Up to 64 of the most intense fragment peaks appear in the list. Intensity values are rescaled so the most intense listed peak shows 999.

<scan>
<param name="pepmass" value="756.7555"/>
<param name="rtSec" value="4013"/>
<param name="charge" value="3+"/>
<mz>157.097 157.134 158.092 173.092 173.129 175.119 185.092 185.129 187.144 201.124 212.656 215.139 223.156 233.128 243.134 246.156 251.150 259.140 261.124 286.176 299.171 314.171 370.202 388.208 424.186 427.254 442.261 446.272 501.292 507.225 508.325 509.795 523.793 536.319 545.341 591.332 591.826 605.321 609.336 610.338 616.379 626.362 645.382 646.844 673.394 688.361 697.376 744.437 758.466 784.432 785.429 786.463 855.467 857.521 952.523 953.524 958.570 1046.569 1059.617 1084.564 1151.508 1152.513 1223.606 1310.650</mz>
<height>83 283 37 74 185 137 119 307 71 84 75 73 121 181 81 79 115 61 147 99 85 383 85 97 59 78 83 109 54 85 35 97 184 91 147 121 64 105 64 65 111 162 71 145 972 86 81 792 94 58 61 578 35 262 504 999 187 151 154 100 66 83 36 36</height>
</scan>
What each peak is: 157.134 = internal-AL-CO | 158.092 = y1-NH3 | 173.092 = b2 | 173.129 = internal-VT-CO | 175.119 = y1 | 185.129 = internal-AL | 187.144 = internal-TL-CO | 201.124 = internal-VT | 215.139 = internal-TL | 223.156 = internal-LH-CO | 233.128 = internal-PY-CO | 251.150 = internal-LH | 259.140 = y2-NH3 | 261.124 = internal-PY | 286.176 = b3 | 299.171 = internal-AGAV | 388.208 = internal-LHH | 424.186 = internal-PYY | 442.261 = b8^2+ | 446.272 = y4 | 501.292 = internal-LLHH | 508.325 = a5 | 523.793 = b9^2+ | 536.319 = b5 | 545.341 = y5 | 605.321 = b10^2+ | 616.379 = y6 | 646.844 = b11-H2O^2+ | 673.394 = y7 | 744.437 = y8 | 758.466 = a7 | 786.463 = b7 | 857.521 = y9 | 958.570 = y10 | 1046.569 = b9 | 1059.617 = y11
ID: TALLHHIPYYTTLAGAVAVTR (secure)
Error: +0.9 ppm
Cleavages seen: 15 of 20
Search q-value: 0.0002
Source protein: Carbamoyl phosphate synthase large chain (carB, A0A1I7NWK3)
Protein positions: 1050-1070
Observed mass: 2267.245 Da
Order not fixed by the main ion series: T1-A2, L4-H5, H6-I7, A18-T20

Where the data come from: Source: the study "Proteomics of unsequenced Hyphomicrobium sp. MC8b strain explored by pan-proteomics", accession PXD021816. The sample was prepared from Hyphomicrobium sp. MC8b. Differential label-free shotgun proteomics of the unsequenced dichloromethane-degrading bacterium Hyphomicrobium sp. MC8b grown with dichloromethane or methanol as sole carbon source (five biological replicates each in the study), searched against a pan-proteome database of 13 Hyphomicrobium genomes. The aim was to identify proteins needed for dichloromethane degradation, notably the DcmA dehalogenase. Sample details: strain: MC8b; material: cells; medium: mineral minimal medium; time: exponential phase; genome: PRJEB40967. Enzymatic digestion was performed using trypsin. Note that the instrument was Q Exactive HF.